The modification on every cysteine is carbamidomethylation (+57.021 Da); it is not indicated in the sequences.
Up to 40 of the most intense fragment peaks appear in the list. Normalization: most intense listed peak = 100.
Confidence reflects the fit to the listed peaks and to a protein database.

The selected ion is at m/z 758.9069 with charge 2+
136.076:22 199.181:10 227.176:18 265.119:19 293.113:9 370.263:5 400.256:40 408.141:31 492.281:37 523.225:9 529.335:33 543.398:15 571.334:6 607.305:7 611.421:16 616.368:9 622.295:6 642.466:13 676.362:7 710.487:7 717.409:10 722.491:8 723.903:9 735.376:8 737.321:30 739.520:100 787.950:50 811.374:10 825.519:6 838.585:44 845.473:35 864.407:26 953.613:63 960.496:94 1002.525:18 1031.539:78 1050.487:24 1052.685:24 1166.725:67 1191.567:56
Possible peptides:
1. ILVCADGATSPLATK 99%
Modifications: only the fixed ones
Molecular formula: C65H113N17O22S
Precursor error: +1.7 ppm
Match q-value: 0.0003
Protein: FAD-binding domain-containing protein (PPAR00522_LOCUS5801, A0A7S0UUD0)
Residues: 213-227
Observed mass: 1515.799 Da
Order taken from the database: G7-A8, P11-K15
Ion assignments: 960.496 = y10 | 1031.539 = y11 | 1191.567 = y12 | 845.473 = y9 | 529.335 = y5 | 227.176 = b2 | 717.409 = y7 | 199.181 = a2 | 616.368 = y6
Probable second peptide in the scan: YSSEWEQDPTFK, 2+, precursor 758.84. Ions: 492.281 = y4 | 607.305 = y5 | 864.407 = y7 | 1050.487 = y8

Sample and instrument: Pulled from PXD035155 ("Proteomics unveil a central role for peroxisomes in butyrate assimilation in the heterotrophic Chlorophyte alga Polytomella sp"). The sample originates from Polytomella sp. SAG 198.80. Sample details: strain: SAG 198.80; material: cells; medium: HAP medium with acetate (1 gC/L); time: exponential growth phase. Digestion protease: trypsin. Mass spectrometer used: Q Exactive HF.